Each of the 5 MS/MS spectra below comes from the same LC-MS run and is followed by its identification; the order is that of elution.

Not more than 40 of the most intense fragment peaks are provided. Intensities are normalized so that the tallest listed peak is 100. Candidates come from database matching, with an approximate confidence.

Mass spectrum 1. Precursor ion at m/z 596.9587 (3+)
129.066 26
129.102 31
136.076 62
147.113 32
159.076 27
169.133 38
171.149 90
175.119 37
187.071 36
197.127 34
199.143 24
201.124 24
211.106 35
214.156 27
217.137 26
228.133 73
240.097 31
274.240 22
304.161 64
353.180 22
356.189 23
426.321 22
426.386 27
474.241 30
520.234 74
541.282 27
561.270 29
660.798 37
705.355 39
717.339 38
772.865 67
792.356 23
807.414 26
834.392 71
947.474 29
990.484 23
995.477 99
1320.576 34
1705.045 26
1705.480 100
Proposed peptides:
  VQQIEEDLEK[+57.0215]SEER (prob. 90%)
Calculated monoisotopic mass: 1787.8537 Da | Precursor mass error: +0.3 ppm | Intensity explained: 38% | Backbone bonds with an ion: 9 of 13 | Precursor neutral mass: 1787.854 Da | Order not fixed by the main ion series: V1-Q2, E5-D7, S11-E12
Peak assignments: 175.12 is y1, 211.11 is b2-NH3, 228.13 is b2, 304.16 is y2, 353.18 is y5++, 356.19 is b3, 474.24 is y7++, 520.23 is y4, 660.80 is y10++, 705.36 is y5, 717.34 is y11++, 834.39 is y6, 947.47 is y7, 1320.58 is y10

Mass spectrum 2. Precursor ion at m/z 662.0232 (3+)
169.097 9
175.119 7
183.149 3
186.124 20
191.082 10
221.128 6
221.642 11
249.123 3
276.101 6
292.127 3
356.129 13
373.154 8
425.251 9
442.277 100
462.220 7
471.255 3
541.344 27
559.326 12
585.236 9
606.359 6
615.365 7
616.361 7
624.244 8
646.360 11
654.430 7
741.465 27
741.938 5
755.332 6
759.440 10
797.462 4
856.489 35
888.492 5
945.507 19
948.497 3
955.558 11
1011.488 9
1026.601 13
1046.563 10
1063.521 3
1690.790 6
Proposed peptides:
  EPM[+15.9949]QTGIK[+57.0215]AVDSLVPIGR (prob. 90%)
Calculated monoisotopic mass: 1983.0459 Da | Precursor mass error: +0.9 ppm | Intensity explained: 64% | Backbone bonds with an ion: 10 of 17 | Precursor neutral mass: 1983.048 Da | Order not fixed by the main ion series: E1-Q4, T5-I7, P15-G17
Peak assignments: 175.12 is y1, 221.64 is y4++, 276.10 is M[+15.9949]Q internal, 356.13 is b3-H2O, 373.15 is PM[+15.9949]Q internal, 425.25 is y4-NH3, 442.28 is y4, 471.26 is K[+57.0215]AVD internal, 541.34 is y5, 585.24 is b5-H2O, 606.36 is y11++, 654.43 is y6, 741.47 is y7, 741.94 is y14++, 856.49 is y8, 955.56 is y9, 1011.49 is b9-H2O, 1026.60 is y10

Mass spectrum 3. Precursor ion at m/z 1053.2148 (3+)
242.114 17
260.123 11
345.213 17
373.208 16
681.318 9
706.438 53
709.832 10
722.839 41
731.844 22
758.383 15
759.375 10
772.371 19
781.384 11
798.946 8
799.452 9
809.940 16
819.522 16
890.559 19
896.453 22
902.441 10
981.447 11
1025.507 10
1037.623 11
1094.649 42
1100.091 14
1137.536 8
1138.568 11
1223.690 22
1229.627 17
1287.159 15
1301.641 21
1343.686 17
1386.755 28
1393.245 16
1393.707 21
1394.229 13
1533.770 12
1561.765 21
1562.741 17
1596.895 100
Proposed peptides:
  TTGIVLDSGDGVSHTVPIYEGFALPHAILR + a sodium ion in place of a proton (+21.982 Da) (site open) (prob. 90%)
Precursor neutral mass: 3156.623 Da
Peak assignments: 242.11 is b3-H2O, 260.12 is b3, 345.21 is y6-NH3++, 373.21 is b4, 681.32 is b14++, 706.44 is y6, 722.84 is b15-H2O++, 731.84 is b15++, 772.37 is b16-H2O++, 781.38 is b16++, 798.95 is y14++, 799.45 is y14++ iso1, 819.52 is y7, 890.56 is y8, 981.45 is b10, 1037.62 is y9, 1094.65 is y10, 1137.54 is b12, 1223.69 is y11, 1229.63 is y23++, 1287.16 is y24++, 1343.69 is b26++, 1386.76 is y12, 1393.25 is y26++, 1561.77 is b16, 1596.90 is y14

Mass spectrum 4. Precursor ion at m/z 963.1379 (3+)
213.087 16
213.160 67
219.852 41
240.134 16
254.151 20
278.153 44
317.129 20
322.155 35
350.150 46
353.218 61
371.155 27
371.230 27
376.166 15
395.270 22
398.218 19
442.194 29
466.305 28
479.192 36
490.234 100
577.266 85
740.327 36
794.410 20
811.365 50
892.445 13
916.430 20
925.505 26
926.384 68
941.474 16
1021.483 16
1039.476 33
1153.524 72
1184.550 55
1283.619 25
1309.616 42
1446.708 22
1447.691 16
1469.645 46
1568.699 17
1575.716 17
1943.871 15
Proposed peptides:
  VIISAPSADAPM[+15.9949]FVC[+57.0215]GVNLDAYSPDMK as its M+3 isotope (prob. 90%)
Calculated monoisotopic mass: 2883.3493 Da | Intensity explained: 60% | Backbone bonds with an ion: 13 of 26 | Precursor neutral mass: 2886.392 Da (M+3 peak) | Order not fixed by the main ion series: V1-I2, I3-A10, P11-F13, G16-V17, P24-D25, M26-K27
Peak assignments: 213.09 is PD internal, 213.16 is b2, 278.15 is y2, 317.13 is VC[+57.0215]G internal, 371.16 is PSAD internal, 395.27 is b4-H2O, 442.19 is PSADA internal, 466.31 is b5-H2O, 490.23 is y4, 577.27 is y5, 740.33 is y6, 811.37 is y7, 925.51 is b10, 926.38 is y8, 1039.48 is y9, 1153.52 is y10, 1309.62 is y12, 1469.65 is y13, 1568.70 is y14

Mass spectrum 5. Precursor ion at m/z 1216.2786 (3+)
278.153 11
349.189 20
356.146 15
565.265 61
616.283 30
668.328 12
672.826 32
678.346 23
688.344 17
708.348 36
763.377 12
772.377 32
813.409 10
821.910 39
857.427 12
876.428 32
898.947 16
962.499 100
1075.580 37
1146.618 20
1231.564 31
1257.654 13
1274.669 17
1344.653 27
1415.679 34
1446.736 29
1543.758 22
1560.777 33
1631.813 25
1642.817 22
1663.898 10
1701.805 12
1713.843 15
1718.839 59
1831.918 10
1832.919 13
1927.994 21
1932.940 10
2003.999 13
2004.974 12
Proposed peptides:
  TM[+15.9949]SRPVSTPEEIAQVATISANGDQAIGNLISEAMK as its M+1 isotope (prob. 98%)
Calculated monoisotopic mass: 3644.8026 Da | Intensity explained: 98% | Backbone bonds with an ion: 21 of 34 | Precursor neutral mass: 3645.814 Da (M+1 peak) | Order not fixed by the main ion series: T1-V6, S7-T8, P9-E11, G22-D23, G27-L29, S31-E32, M34-K35
Peak assignments: 278.15 is y2, 349.19 is y3, 356.15 is PEE internal, 565.27 is y5, 616.28 is b11++, 668.33 is PEEIAQ internal, 672.83 is b12++, 678.35 is y6, 688.34 is b6, 708.35 is b13++, 763.38 is b14-H2O++, 772.38 is b14++, 813.41 is b15-NH3++, 821.91 is b15++, 857.43 is b16++, 876.43 is b8, 898.95 is b17-H2O++, 962.50 is y9, 1075.58 is y10, 1146.62 is y11, 1231.56 is b11, 1257.65 is y12-NH3, 1274.67 is y12, 1344.65 is b12, 1415.68 is b13, 1446.74 is y14, 1543.76 is b14, 1560.78 is y15, 1631.81 is y16, 1642.82 is b15, 1701.81 is y17-NH3, 1713.84 is b16, 1718.84 is y17, 1831.92 is y18, 1832.92 is y18 iso1, 1927.99 is b18, 1932.94 is y19, 2004.00 is y20

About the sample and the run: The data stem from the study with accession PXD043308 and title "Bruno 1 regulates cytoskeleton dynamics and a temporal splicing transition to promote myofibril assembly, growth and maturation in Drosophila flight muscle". The sample comes from Drosophila melanogaster. The study examines how the CELF family RNA-binding protein Bruno 1 (Bru1) controls myofibril assembly, growth and maturation and a developmental splicing transition in Drosophila indirect flight muscle. Whole-proteome label-free mass spectrometry compared control (w1118) and bru1 mutant (bru1M2) flight muscle at 72 h after puparium formation and in 1-day adults, with 4 biological replicates per genotype, alongside mRNA-Seq. Digestion of the proteins employed trypsin. Spectra were recorded on Q Exactive HF using HCD fragmentation.